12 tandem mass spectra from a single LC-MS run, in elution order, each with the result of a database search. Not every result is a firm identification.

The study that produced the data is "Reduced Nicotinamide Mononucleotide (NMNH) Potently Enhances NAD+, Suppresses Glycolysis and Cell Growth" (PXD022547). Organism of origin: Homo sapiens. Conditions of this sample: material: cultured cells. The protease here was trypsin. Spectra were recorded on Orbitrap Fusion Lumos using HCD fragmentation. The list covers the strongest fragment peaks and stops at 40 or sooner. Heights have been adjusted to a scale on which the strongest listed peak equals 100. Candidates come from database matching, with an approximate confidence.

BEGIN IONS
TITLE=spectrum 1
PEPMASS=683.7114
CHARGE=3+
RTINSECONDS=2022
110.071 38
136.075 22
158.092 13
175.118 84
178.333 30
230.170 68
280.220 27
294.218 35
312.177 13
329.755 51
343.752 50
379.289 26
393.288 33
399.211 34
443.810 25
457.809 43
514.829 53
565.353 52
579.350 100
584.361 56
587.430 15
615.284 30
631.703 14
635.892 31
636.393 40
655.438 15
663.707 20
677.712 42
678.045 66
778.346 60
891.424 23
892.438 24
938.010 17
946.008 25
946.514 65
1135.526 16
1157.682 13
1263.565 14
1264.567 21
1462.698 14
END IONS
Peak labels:
- y1 +R, 175.118
- y2 +H, 312.177
- y3 +S, 399.211
- y5 +SE, 615.284
- y6 +Y, 778.346
- y7 +I, 891.424
- y10 +ENE, 1263.565
- b1 +[TMT6plex]-K[TMT6plex], 587.430
- b1++, 294.218
- b2++ +V, 343.752
- b3++ +V, 393.288
- b4++ +E, 457.809
- b5++ +N, 514.829
- b6 +E, 1157.682
- b6++, 579.350
- b7++ +I, 635.892
- y1-NH3, 158.092
- prec-NH3+++, 677.712
- imm H, 110.071
- imm Y, 136.075
- whole tag, 230.170
- b7++ isotope, 636.393
- prec-NH3+++ isotope, 678.045
- y10 isotope, 1264.567
Shortlist: {"[TMT6plex]-K[TMT6plex]VVENEIYSESHR with an M+1 precursor": "99%"}
Formula: C84[13C]8H148N22[15N]2O28; Species: Homo sapiens; Neutral mass: 2048.112 Da (M+1 peak)

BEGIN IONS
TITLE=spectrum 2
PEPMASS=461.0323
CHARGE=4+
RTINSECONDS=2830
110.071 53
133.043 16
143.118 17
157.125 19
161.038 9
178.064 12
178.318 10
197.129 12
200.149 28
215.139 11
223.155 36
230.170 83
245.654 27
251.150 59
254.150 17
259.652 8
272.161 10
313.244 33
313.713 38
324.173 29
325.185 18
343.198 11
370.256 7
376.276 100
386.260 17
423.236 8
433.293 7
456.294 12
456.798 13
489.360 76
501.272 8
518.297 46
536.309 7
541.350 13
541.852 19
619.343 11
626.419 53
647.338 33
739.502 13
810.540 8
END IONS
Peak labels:
- y1 +K[TMT6plex], 376.276
- y2 +I, 489.360
- y3 +H, 626.419
- y3++, 313.713
- y4 +L, 739.502
- y4++, 370.256
- y5 +A, 810.540
- y6++ +T, 456.294
- y8++ +GI, 541.350
- b2 +C[Carbamidomethyl]K[TMT6plex], 518.297
- b2++, 259.652
- b3 +E, 647.338
- b3++, 324.173
- b2-NH3, 501.272
- a1, 133.043
- a3, 619.343
- internal-IT-H2O, 197.129
- internal-IT, 215.139
- internal-LH-CO, 223.155
- internal-LH, 251.150
- internal-GIT-H2O, 254.150
- internal-GIT, 272.161
- internal-GITA, 343.198
- internal-TALH, 423.236
- imm H, 110.071
- whole tag, 230.170
- y6++ isotope, 456.798
Shortlist: {"C[Carbamidomethyl]K[TMT6plex]ELGITALHIK[TMT6plex]": "99%"}
Formula: C77[13C]8H147N19[15N]2O21S; Species: Homo sapiens; Neutral mass: 1840.100 Da

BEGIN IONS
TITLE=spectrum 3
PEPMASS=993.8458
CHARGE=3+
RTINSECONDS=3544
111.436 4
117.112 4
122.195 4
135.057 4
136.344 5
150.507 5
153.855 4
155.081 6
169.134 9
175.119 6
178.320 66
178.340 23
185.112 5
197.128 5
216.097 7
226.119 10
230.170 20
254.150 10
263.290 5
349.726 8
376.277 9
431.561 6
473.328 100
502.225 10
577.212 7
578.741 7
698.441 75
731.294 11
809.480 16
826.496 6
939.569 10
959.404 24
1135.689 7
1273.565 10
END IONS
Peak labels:
- y1 +K[TMT6plex], 376.277
- y2 +P, 473.328
- y4 +PQ, 698.441
- y4++, 349.726
- y5 +Q, 826.496
- y6 +L, 939.569
- y8 +PV, 1135.689
- b4, 502.225
- b6 +ND, 731.294
- b8 +LD, 959.404
- b11 +SQV, 1273.565
- y5-NH3, 809.480
- b10-H2O++, 578.741
- internal-GP, 155.081
- internal-PV-CO, 169.134
- internal-PV, 197.128
- internal-SQ, 216.097
- internal-QP, 226.119
- internal-GPV, 254.150
- whole tag, 230.170
Shortlist: {"TREDNDLDSQVSQEGLGPVLQPQPK[TMT6plex]": "90%"}
Formula: C123[13C]4H208N35[15N]O46; Species: Homo sapiens; Neutral mass: 2978.516 Da

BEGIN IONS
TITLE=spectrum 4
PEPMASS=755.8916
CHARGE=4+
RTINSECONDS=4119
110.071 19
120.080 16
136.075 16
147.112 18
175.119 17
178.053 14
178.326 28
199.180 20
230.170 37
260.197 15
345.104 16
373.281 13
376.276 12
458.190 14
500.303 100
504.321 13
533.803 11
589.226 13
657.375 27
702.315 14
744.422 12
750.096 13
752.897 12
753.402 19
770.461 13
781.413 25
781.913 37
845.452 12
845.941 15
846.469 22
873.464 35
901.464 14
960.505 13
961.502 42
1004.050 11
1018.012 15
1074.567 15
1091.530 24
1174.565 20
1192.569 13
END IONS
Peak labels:
- y1 +R, 175.119
- y6++, 533.803
- y10++, 753.402
- y11++ +G, 781.913
- y12++ +Q, 845.941
- y14++ +TQ, 960.505
- y15++ +D, 1018.012
- y16++ +L, 1074.567
- b3 +[TMT6plex]-VGN, 500.303
- b5 +PF, 744.422
- b6 +E, 873.464
- y13-NH3++, 901.464
- imm F, 120.080
Shortlist: {"[TMT6plex]-VGNPFELDTQQGPQVDK[TMT6plex]EQ[Deamidated]FER": "70%", "[TMT6plex]-VGNPFELDTQQGPQ[Deamidated]VDK[TMT6plex]EQFER": "5%", "other": "25%"}
Localization is not certain.
Neutral mass: 3019.537 Da

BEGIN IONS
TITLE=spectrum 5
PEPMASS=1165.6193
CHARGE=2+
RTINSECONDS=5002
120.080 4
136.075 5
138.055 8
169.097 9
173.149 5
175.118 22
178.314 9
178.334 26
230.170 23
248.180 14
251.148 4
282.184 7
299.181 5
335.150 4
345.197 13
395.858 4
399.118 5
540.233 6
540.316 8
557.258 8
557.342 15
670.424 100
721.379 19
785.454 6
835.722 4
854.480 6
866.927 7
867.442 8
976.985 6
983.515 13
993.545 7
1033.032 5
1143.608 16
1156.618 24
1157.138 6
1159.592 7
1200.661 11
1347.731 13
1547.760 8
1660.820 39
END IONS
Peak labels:
- y1 +R, 175.118
- y5, 557.342
- y6 +L, 670.424
- y7 +D, 785.454
- y12, 1200.661
- y13 +F, 1347.731
- b3 +AAR, 299.181
- b8, 854.480
- b9 +E, 983.515
- b16, 1660.820
- y5-NH3, 540.316
- prec-H2O++, 1156.618
- internal-PA, 169.097
- internal-LPA, 282.184
- imm F, 120.080
Shortlist: {"AAREELLAEFGSGTLDLPALTR": "90%"}
Formula: C102H168N28O34; Species: Homo sapiens; Neutral mass: 2329.224 Da

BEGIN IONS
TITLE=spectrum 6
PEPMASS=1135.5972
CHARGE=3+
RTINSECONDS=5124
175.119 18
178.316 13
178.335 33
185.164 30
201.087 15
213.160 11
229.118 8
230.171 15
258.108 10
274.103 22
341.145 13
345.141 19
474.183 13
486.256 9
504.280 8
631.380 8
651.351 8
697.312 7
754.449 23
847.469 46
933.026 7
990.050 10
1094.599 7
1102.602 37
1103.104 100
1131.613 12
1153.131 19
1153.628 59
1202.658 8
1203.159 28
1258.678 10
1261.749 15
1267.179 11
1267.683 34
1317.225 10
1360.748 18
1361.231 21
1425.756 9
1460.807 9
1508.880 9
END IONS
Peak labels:
- y1 +R, 175.119
- y4 +TVE, 504.280
- y5 +F, 651.351
- y7 +PV, 847.469
- y9 +GK[TMT6plex], 1261.749
- y9++, 631.380
- y11++ +FV, 754.449
- y17++, 1102.602
- y18++ +T, 1153.131
- y19++ +V, 1202.658
- y20++ +E, 1267.179
- b2 +IV, 213.160
- b5 +SGE, 486.256
- y20-NH3++, 1258.678
- a2, 185.164
- internal-GEA, 258.108
- internal-SGE, 274.103
- internal-PEN, 341.145
- internal-SGEA, 345.141
- internal-PENLQD, 697.312
- whole tag, 230.171
- y20++ isotope, 1267.683
Shortlist: {"IVSGEAESVEVTPENLQDFVGK[TMT6plex]PVFTVER": "90%"}
Formula: C149[13C]4H243N36[15N]O50; Species: Homo sapiens; Neutral mass: 3403.770 Da

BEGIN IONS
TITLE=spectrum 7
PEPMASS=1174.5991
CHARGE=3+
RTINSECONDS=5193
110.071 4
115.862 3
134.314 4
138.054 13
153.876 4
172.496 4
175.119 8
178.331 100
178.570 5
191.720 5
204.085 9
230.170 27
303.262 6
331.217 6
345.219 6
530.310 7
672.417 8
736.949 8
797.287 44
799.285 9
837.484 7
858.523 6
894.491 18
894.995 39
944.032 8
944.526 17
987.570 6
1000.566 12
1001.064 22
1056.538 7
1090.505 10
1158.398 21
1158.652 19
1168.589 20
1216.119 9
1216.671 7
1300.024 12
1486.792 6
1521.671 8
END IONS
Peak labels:
- y1 +R, 175.119
- y3 +GL, 345.219
- y10, 1090.505
- b1 +[TMT6plex]-T, 331.217
- b3 +AQ, 530.310
- b8++, 672.417
- b9++ +E, 736.949
- b12++ +AED, 894.491
- b13++ +V, 944.032
- b14++ +I, 1000.566
- whole tag, 230.170
- b12++ isotope, 894.995
- b13++ isotope, 944.526
- b14++ isotope, 1001.064
Shortlist: {"[TMT6plex]-TAQTILEK[TMT6plex]EAEDVIWEDSASENQEGLR with an M+2 precursor": "90%"}
Formula: C145[13C]8H245N37[15N]2O55; Species: Homo sapiens; Neutral mass: 3520.775 Da (M+2 peak)

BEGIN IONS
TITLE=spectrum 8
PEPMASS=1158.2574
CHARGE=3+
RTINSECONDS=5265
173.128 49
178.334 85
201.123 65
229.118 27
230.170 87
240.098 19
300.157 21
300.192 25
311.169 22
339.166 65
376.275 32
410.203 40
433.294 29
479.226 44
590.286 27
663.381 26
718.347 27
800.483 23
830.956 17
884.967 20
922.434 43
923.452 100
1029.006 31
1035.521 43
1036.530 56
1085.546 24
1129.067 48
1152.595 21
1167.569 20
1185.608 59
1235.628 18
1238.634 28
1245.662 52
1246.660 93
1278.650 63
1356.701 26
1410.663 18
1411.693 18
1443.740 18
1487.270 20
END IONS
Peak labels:
- y1 +K[TMT6plex], 376.275
- y2 +G, 433.294
- y4 +ET, 663.381
- y6 +ME, 923.452
- y9 +AMI, 1238.634
- y11 +GD, 1410.663
- y14++ +C[Carbamidomethyl]EK[TMT6plex], 1029.006
- y15++ +L, 1085.546
- y16++ +S, 1129.067
- y17++ +L, 1185.608
- y19++ +SV, 1278.650
- y21++ +GV, 1356.701
- y23++ +SS, 1443.740
- y24++ +S, 1487.270
- b2 +SL, 201.123
- b3 +V, 300.192
- a2, 173.128
- prec-NH3+++, 1152.595
- internal-VE, 229.118
- internal-VEA, 300.157
- whole tag, 230.170
Shortlist: {"SLVEASSSGVSVLSLC[Carbamidomethyl]EK[TMT6plex]GDAMIMEETGK[TMT6plex]": "99%"}
Formula: C140[13C]8H252N34[15N]2O52S3; Species: Homo sapiens; Neutral mass: 3471.750 Da

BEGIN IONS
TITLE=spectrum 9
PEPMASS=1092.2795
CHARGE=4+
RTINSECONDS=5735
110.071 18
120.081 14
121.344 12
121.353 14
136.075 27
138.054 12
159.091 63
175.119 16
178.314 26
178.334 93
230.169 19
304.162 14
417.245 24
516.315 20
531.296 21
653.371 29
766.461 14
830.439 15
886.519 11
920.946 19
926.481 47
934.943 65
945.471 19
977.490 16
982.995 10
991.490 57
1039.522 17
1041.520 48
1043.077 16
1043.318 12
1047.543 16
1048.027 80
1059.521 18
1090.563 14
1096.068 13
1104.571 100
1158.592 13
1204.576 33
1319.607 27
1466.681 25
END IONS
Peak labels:
- y1 +R, 175.119
- y2 +E, 304.162
- y3 +I, 417.245
- y4 +V, 516.315
- y5 +H, 653.371
- y6 +I, 766.461
- y7 +C[Carbamidomethyl], 926.481
- y8 +N[Deamidated], 1041.520
- y9 +Y, 1204.576
- y10 +D, 1319.607
- y11 +F, 1466.681
- b3 +[TMT6plex]-SVD, 531.296
- b6 +LGE, 830.439
- b7 +D, 945.471
- b8 +N, 1059.521
- b9 +V, 1158.592
- b15++, 934.943
- b16++ +I, 991.490
- b17++ +I, 1048.027
- b18++ +I, 1104.571
- b17-NH3++, 1039.522
- b18-NH3++, 1096.068
- imm H, 110.071
- imm F, 120.081
- imm Y, 136.075
- imm W, 159.091
- whole tag, 230.169
Shortlist: {"[TMT6plex]-SVDLGEDNVTEQTNHIIIPSYASWFDYN[Deamidated]C[Carbamidomethyl]IHVIER with an M+1 precursor": "90%"}
Formula: C191[13C]4H291N48[15N]O63S; Species: Homo sapiens; Neutral mass: 4365.089 Da (M+1 peak)

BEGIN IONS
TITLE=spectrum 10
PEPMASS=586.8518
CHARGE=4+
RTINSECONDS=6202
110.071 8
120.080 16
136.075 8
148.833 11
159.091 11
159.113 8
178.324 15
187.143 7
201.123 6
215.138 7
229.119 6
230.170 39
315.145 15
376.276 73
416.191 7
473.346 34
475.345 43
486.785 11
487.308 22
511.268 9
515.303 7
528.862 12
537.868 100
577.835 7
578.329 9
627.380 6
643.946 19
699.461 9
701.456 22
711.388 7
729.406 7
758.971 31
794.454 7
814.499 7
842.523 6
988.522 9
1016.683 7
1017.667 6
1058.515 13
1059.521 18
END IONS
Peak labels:
- y1 +K[TMT6plex], 376.276
- y2 +V, 475.345
- y4++ +K[TMT6plex]L, 473.346
- y5++ +E, 537.868
- y7++ +LV, 643.946
- y8++ +D, 701.456
- y9++ +D, 758.971
- b2 +WQ, 315.145
- b3 +T, 416.191
- b9, 1058.515
- y5-H2O++, 528.862
- b4-H2O, 511.268
- b6-H2O, 711.388
- internal-TL-CO, 187.143
- internal-LS, 201.123
- internal-TL, 215.138
- internal-DL, 229.119
- internal-EK[TMT6plex], 487.308
- internal-LVEK[TMT6plex], 699.461
- imm W, 159.091
- whole tag, 230.170
Shortlist: {"WQTLLSVDDLVEK[TMT6plex]LVK[TMT6plex]": "99%"}
Formula: C103[13C]8H184N22[15N]2O30; Species: Homo sapiens; Neutral mass: 2343.378 Da

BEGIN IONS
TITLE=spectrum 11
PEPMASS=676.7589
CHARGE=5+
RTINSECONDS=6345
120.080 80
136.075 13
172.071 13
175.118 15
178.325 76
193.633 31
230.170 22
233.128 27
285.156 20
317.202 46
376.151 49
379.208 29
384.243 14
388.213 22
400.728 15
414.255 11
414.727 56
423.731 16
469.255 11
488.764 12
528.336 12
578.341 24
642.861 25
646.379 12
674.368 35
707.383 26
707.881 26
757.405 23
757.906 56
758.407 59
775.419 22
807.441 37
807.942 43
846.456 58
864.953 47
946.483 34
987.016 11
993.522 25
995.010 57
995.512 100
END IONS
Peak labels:
- y1 +R, 175.118
- y3 +FF, 469.255
- y7++, 578.341
- y8++ +E, 642.861
- y9++ +E, 707.383
- y10++ +T, 757.906
- y11++ +V, 807.441
- y12++ +D, 864.953
- y13++ +Y, 946.483
- y14++ +P, 995.010
- b1 +[TMT6plex]-S, 317.202
- b2 +P, 414.255
- b4 +PY, 674.368
- b5 +T, 775.419
- b6 +A, 846.456
- b7 +F, 993.522
- b5-H2O, 757.405
- a4, 646.379
- internal-GN, 172.071
- internal-LGN, 285.156
- internal-PYD, 376.151
- imm F, 120.080
- imm Y, 136.075
- whole tag, 230.170
- y9++ isotope, 707.881
- y10++ isotope, 758.407
- y11++ isotope, 807.942
- y14++ isotope, 995.512
Shortlist: {"[TMT6plex]-SPPYTAFLGNLPYDVTEESIK[TMT6plex]EFFR with an M+1 precursor": "99%"}
Formula: C153[13C]8H238N32[15N]2O45; Species: Homo sapiens; Neutral mass: 3378.758 Da (M+1 peak)

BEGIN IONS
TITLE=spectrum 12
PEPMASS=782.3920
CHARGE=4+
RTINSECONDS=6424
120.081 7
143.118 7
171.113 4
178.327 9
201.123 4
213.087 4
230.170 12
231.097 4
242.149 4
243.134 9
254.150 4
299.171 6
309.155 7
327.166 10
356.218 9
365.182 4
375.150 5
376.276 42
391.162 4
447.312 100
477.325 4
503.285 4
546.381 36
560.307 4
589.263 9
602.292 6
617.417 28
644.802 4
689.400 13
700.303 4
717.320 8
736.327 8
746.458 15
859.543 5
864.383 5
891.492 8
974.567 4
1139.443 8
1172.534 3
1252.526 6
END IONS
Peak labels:
- y1 +K[TMT6plex], 376.276
- y2 +A, 447.312
- y3 +V, 546.381
- y4 +A, 617.417
- y5 +E, 746.458
- y6 +L, 859.543
- y7 +D, 974.567
- b5, 589.263
- b6 +F, 736.327
- b7 +Q, 864.383
- b9 +DC[Carbamidomethyl], 1139.443
- b10 +I, 1252.526
- internal-GL-CO, 143.118
- internal-GL, 171.113
- internal-DP, 213.087
- internal-TE, 231.097
- internal-IQ, 242.149
- internal-LE, 243.134
- internal-IQG, 299.171
- internal-PTQ-H2O, 309.155
- internal-PTQ, 327.166
- internal-TGTD, 375.150
- internal-FQD, 391.162
- internal-PTQFQ, 602.292
- internal-PTQFQD, 717.320
- imm F, 120.081
- whole tag, 230.170
Shortlist: {"FDPTQFQDC[Carbamidomethyl]IIQGLTETGTDLEAVAK[TMT6plex]": "90%"}
Formula: C134[13C]4H217N32[15N]O47S; Species: Homo sapiens; Neutral mass: 3125.539 Da